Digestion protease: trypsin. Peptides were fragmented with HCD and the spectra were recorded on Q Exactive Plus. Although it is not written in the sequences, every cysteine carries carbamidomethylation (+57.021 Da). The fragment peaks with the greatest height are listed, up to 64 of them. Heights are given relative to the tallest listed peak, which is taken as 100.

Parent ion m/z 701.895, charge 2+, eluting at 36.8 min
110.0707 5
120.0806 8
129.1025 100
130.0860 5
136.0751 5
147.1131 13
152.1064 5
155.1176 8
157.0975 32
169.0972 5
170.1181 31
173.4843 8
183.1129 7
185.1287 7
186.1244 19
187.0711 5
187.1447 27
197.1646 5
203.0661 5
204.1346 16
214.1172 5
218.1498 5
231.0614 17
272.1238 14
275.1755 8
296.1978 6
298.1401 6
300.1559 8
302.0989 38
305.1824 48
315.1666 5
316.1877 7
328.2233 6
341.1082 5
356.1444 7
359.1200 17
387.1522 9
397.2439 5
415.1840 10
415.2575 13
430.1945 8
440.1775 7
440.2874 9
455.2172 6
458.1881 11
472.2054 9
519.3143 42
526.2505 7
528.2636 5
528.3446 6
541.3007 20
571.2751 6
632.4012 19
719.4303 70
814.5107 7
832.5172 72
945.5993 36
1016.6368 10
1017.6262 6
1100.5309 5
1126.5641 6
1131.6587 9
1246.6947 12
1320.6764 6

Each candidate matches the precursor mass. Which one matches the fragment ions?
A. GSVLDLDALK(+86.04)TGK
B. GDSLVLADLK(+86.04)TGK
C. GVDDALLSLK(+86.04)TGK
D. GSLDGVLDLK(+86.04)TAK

C - GVDDALLSLK(+86.04)TGK.

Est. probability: 90%
What each peak is:
mz,ion
129.1025,a2
130.0860,y1-NH3
147.1131,y1
157.0975,b2
185.1287,internal-AL
186.1244,y2-H2O
187.0711,internal-DA
203.0661,internal-DD-CO
204.1346,y2
231.0614,internal-DD
272.1238,b3
300.1559,internal-DAL
302.0989,internal-DDA
305.1824,y3
316.1877,internal-K(+86.04)T
328.2233,internal-LK(+86.04)
387.1522,b4
397.2439,internal-SLK(+86.04)-H2O
415.1840,internal-DDAL
415.2575,internal-SLK(+86.04)
430.1945,a5
440.1775,b5-H2O
458.1881,b5
519.3143,y4
571.2751,b6
632.4012,y5
719.4303,y6
814.5107,y7-H2O
832.5172,y7
945.5993,y8
1016.6368,y9
1131.6587,y10
1246.6947,y11